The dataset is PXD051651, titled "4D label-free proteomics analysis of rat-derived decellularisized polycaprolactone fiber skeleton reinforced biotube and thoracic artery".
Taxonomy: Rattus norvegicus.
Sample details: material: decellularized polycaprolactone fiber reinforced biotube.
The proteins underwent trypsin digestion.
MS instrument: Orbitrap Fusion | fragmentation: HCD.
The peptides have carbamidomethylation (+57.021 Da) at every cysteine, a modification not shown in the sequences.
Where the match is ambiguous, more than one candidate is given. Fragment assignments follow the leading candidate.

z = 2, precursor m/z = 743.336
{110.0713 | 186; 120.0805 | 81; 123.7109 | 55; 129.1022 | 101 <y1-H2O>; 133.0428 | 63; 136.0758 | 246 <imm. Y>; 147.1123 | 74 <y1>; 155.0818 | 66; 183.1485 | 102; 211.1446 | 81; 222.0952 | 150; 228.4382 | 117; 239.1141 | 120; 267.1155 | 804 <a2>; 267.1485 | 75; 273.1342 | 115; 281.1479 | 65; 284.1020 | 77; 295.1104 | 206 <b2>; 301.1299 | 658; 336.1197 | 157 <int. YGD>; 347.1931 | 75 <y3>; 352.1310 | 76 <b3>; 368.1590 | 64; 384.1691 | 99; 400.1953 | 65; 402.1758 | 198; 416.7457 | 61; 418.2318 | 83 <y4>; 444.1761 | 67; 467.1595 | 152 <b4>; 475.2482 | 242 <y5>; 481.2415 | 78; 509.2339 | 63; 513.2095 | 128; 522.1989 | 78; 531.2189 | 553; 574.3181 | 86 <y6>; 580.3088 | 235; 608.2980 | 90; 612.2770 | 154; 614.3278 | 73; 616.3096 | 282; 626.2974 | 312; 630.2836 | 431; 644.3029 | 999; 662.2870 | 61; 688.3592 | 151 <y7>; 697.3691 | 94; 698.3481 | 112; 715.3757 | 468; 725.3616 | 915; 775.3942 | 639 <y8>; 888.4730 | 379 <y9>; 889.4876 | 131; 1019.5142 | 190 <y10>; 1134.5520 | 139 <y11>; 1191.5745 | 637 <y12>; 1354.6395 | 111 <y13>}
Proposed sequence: MYGDMLSNVGAAEK
Confidence: very high
Formula: C62H100N16O22S2
Calculated mass: 1484.6640 Da
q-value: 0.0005
Order not fixed by the main ion series: A12-E13